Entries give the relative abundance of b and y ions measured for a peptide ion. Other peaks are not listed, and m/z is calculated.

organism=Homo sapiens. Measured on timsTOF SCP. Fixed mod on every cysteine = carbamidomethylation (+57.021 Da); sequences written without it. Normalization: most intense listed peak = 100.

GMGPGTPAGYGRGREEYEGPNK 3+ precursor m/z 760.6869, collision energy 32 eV
415.230 54 y4
707.336 100 y6
806.379 51 y14++
890.424 75 y16++
933.415 61 b18++
1046.496 45 y20++

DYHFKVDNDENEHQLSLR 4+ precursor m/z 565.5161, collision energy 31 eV
279.098 12 b2
288.203 13 y2
308.692 11 y5++
346.164 13 b5++
375.235 55 y3
377.222 43 y6++
395.698 6 b6++
416.156 50 b3
441.743 21 y7++
453.211 39 b7++
488.319 100 y4
498.765 29 y8++
510.233 13 b8++
563.225 32 b4
563.286 21 y9++
567.746 39 b9++
616.378 92 y5
620.799 26 y10++
632.267 20 b10++
677.821 39 y11++
689.289 9 b11++
691.320 12 b5
735.334 38 y12++
753.437 44 y6
753.810 23 b12++
784.869 28 y13++
790.388 10 b6
822.340 6 b13++
848.916 13 y14++
882.479 7 y7
886.369 8 b14++
905.415 10 b7
922.450 9 y15++
942.911 5 b15++
986.427 6 b16++
996.522 8 y8
1019.458 9 b8
1072.511 5 y17++
1125.565 2 y9
1240.592 4 y10
1263.528 3 b10
1506.613 1 b12

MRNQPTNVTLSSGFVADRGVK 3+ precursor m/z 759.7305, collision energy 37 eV
230.156 93 y4++
288.149 61 b2
314.155 100 b5++
372.722 55 y7++
421.701 66 b7++
446.256 50 y8++
459.304 72 y4
471.235 30 b8++
518.283 47 y10++
521.759 90 b9++
530.250 37 b4
561.799 83 y11++
574.331 71 y5
645.368 96 y6
693.843 83 b13++
744.436 39 y7
767.378 78 b14++
842.394 49 b7
874.471 99 y17++
891.505 17 y8
941.462 74 b8
948.526 66 y9
1035.558 37 y10
1042.510 27 b9
1122.590 67 y11
1336.722 45 y13

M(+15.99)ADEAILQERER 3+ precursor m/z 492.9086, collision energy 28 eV
415.728 51 y6++
472.270 100 y7++
507.788 53 y8++
572.309 47 y9++
629.823 43 y10++
665.341 44 y11++
830.448 34 y6

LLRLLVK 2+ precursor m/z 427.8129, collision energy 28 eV
227.175 23 b2
246.181 65 y2
359.265 21 y3
383.277 42 b3
472.349 18 y4
496.361 100 b4
609.445 61 b5
708.513 28 b6